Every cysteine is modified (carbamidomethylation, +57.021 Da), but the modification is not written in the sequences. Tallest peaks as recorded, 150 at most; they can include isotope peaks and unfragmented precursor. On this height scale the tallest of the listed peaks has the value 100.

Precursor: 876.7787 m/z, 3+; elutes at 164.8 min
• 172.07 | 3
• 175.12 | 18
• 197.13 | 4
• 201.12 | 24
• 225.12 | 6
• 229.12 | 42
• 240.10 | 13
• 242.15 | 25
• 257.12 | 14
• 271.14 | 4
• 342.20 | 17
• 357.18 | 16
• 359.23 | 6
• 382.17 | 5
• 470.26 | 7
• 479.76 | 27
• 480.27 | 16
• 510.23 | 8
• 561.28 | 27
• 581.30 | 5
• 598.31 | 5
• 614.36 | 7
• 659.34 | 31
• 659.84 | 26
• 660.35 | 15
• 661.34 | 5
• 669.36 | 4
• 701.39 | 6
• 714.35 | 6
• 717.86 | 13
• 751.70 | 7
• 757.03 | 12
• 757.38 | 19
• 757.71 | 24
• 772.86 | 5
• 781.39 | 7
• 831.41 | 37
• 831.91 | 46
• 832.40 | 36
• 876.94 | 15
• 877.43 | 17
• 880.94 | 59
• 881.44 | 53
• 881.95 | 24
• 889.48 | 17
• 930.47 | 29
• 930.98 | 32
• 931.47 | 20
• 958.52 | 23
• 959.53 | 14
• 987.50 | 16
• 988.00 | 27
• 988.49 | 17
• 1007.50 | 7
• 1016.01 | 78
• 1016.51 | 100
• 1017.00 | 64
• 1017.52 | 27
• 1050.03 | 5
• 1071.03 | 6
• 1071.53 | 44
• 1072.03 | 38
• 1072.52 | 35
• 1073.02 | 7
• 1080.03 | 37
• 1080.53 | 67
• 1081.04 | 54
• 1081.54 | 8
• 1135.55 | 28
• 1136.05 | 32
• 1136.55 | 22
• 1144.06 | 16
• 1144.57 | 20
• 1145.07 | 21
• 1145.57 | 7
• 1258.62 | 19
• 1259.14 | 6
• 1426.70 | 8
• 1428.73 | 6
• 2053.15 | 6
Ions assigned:
175.12	y1 +R
561.28	y5
958.52	y8 +QLR
479.76	y8 2+
659.34	y11 2+ +MID
831.41	y14 2+ +TQD
880.94	y15 2+ +V
930.47	y16 2+ +V
987.50	y17 2+ +N
1016.01	y18 2+ +G
1080.03	y19 2+ +Q
1144.06	y20 2+ +Q
229.12	b2 +ID
342.20	b3 +I
470.26	b4 +Q
1007.50	y18-NH3 2+
1071.03	y19-H2O 2+
1071.53	y19-NH3 2+
1135.55	y20-NH3 2+
581.30	b5-NH3
201.12	a2
172.07	GN internal
242.15	IQ internal
257.12	QQ internal
271.14	GNV internal
357.18	DIQ internal
480.27	y8 2+ M+1
659.84	y11 2+ M+1
660.35	y11 2+ M+2
831.91	y14 2+ M+1
832.40	y14 2+ M+2
881.44	y15 2+ M+1
930.98	y16 2+ M+1
931.47	y16 2+ M+2
959.53	y8 M+1
988.00	y17 2+ M+1
988.49	y17 2+ M+2
1016.51	y18 2+ M+1
1017.00	y18 2+ M+2
1072.03	y19-NH3 2+ M+1
1072.52	y19-NH3 2+ M+2
1073.02	y19-NH3 2+ M+3
1080.53	y19 2+ M+1
1081.04	y19 2+ M+2
1081.54	y19 2+ M+3
1136.05	y20-NH3 2+ M+1
1136.55	y20-NH3 2+ M+2
1144.57	y20 2+ M+1
1145.07	y20 2+ M+2
1145.57	y20 2+ M+3
Peptide matches: {"IDIQQGNVVTQDMIDQLRPGMTR": "99%"}
Formula: C109H186N34O37S2 | Calculated mass: 2627.3160 Da | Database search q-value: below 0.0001 | Protein: Outer membrane protein assembly factor BamE (bamE, O68562) | Precursor neutral mass: 2627.314 Da | Order taken from the database: I1-D2, T10-D12, M13-D15, Q16-R18, P19-T22

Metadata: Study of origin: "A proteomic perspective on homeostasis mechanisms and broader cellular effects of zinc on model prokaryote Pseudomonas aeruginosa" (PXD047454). Organism(s): Pseudomonas aeruginosa PAO1. Sample conditions: material: cells; medium: M9 minimal medium; time: 16 h (mid-log phase). Protease used: trypsin. Source instrument: Q Exactive.